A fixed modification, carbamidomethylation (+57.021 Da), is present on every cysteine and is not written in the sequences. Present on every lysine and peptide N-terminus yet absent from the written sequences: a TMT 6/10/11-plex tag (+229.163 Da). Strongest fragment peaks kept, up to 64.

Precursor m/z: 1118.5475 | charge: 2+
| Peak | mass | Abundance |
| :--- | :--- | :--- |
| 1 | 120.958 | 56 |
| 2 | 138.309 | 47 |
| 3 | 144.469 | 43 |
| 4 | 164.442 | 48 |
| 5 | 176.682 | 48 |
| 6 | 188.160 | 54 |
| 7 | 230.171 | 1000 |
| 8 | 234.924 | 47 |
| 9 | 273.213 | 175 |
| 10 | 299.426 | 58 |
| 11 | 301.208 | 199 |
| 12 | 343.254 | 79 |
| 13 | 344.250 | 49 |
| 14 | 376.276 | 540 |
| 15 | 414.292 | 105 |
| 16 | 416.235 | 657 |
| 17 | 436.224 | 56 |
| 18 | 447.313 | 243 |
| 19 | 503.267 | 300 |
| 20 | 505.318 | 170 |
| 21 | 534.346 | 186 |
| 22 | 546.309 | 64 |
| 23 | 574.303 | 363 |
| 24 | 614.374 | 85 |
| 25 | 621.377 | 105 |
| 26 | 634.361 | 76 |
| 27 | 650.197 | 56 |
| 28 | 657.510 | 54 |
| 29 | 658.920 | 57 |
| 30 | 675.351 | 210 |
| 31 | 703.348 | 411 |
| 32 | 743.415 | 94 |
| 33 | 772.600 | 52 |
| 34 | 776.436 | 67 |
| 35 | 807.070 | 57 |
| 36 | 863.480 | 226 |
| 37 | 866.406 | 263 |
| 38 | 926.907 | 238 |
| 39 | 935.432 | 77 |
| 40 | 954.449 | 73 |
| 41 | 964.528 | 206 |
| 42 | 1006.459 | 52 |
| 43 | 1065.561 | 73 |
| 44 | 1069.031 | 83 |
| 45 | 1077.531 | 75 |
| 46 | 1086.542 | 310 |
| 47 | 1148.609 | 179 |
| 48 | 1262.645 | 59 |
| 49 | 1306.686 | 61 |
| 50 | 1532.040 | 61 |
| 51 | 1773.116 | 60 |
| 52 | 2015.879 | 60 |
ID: ADSAEYSAM[Oxidation]TTGGQSSAK, secure
PTMs: oxidation on M9
Calculated mass: 2235.0731 Da
Precursor error: +3.3 ppm
Intensity explained: 72%
Protein match: Myosin-binding protein C, slow-type (Mybpc1, A0A571BEN1)
Position in protein: 395-412
Organism: Mus musculus
Fragment matches:
- 230.171: cleaved tag
- 416.235: b2
- 376.276: y1
- 703.348: b5
- 574.303: b4
- 1086.542: p-CH4SO^2+
- 503.267: b3
- 866.406: b6
- 447.313: y2
- 863.480: y7
- 675.351: a5
- 964.528: y8
- 301.208: b1
- 534.346: y3
- 1148.609: y10-CH4SO
- 273.213: a1
- 621.377: y4
- 935.432: b7-H2O
- 546.309: a4
- 1306.686: y12-CH4SO

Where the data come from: The analysed material came from Mus musculus. Sample conditions: strain: C57BL/6 background; material: tibialis anterior muscle; health: mixed: healthy and Duchenne muscular dystrophy models; time: 80 weeks of age; multiplexed genotypes: wild type, mdx, mdx52 (3 mice each); fraction: IEF fraction 54. The digesting enzyme was trypsin. Instrument: Q Exactive, HCD.